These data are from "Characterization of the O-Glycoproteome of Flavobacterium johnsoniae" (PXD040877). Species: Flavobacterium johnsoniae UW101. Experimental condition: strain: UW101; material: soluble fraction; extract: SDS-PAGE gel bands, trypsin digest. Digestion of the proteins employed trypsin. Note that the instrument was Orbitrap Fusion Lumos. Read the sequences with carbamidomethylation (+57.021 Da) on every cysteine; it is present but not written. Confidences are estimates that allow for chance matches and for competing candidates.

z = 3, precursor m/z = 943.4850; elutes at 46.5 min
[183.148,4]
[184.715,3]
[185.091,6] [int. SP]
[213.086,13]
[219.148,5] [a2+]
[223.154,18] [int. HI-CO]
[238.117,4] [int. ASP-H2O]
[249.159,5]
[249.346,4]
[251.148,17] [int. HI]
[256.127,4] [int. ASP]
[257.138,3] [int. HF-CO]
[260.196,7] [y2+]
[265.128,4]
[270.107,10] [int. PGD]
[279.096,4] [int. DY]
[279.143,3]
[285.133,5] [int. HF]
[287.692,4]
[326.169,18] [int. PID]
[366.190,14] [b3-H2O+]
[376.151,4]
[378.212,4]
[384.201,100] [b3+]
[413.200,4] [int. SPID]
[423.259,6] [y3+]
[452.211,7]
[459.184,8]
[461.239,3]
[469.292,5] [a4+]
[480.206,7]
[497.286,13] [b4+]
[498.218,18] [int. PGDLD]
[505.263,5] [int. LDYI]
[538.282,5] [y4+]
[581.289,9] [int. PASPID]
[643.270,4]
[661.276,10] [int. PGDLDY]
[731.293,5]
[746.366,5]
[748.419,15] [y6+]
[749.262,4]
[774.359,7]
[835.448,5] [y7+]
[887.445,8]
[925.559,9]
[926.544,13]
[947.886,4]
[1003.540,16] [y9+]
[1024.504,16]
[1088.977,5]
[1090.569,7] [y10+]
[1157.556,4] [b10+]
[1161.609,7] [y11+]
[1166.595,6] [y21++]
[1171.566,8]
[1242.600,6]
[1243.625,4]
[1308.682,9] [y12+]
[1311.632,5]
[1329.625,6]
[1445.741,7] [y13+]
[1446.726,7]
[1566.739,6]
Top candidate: FVHIPGDLDYILHFASPASPIDYLK, confident, 99%
Mods: none | Calculated mass: 2827.4585 Da | Error: -8.9 ppm | Share of listed intensity explained: 65% | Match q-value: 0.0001 | Species: Flavobacterium johnsoniae